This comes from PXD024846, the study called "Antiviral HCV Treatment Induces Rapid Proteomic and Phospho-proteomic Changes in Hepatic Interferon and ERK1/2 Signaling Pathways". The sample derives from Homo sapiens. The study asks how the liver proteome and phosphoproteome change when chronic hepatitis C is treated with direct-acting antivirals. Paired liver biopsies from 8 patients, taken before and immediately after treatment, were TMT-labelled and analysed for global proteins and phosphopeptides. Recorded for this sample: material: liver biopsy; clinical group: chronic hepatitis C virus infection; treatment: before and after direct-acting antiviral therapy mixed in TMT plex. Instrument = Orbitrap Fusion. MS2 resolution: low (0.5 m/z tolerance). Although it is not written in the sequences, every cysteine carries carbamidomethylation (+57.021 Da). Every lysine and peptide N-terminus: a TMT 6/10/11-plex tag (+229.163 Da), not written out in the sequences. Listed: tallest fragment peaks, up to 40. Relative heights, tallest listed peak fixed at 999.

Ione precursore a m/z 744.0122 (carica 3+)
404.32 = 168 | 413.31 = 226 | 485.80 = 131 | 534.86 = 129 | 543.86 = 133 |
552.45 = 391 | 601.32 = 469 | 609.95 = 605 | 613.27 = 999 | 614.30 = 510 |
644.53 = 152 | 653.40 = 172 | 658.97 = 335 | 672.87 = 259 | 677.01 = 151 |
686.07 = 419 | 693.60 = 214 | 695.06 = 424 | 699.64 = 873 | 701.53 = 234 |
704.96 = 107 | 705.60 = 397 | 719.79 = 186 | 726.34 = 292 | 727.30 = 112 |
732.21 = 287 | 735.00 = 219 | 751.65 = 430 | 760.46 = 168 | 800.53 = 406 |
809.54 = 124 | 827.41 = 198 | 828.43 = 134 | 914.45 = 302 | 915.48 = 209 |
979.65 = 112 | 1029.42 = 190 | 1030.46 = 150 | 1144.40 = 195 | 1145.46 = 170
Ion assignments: 413.31 -> b6-98(2+) | 543.86 -> b7(2+) | 552.45 -> b8-98(2+) | 601.32 -> b8(2+) | 609.95 -> b9-98(2+) | 613.27 -> y5 | 614.30 -> y5 13C | 653.40 -> b10-98(2+) | 658.97 -> b9(2+) | 726.34 -> y6 | 727.30 -> y6 13C | 760.46 -> b12-98(2+) | 809.54 -> b12(2+) | 827.41 -> y7 | 828.43 -> y7 13C | 914.45 -> y8 or b14(2+) | 979.65 -> b16-98(2+) | 1029.42 -> y9 | 1030.46 -> y9 13C | 1144.40 -> y10 | 1145.46 -> y10 13C
Proposed peptide: SQSSHS[Phospho]YDDSTLPLIDR
How sure: speculative, 35%
Other candidates: SQSS[Phospho]HSYDDSTLPLIDR (speculative, 35%); SQS[Phospho]SHSYDDSTLPLIDR (speculative, 15%); S[Phospho]QSSHSYDDSTLPLIDR (speculative, 10%)
Same sequence; the site is what is uncertain.
Precursor neutral mass: 2229.015 Da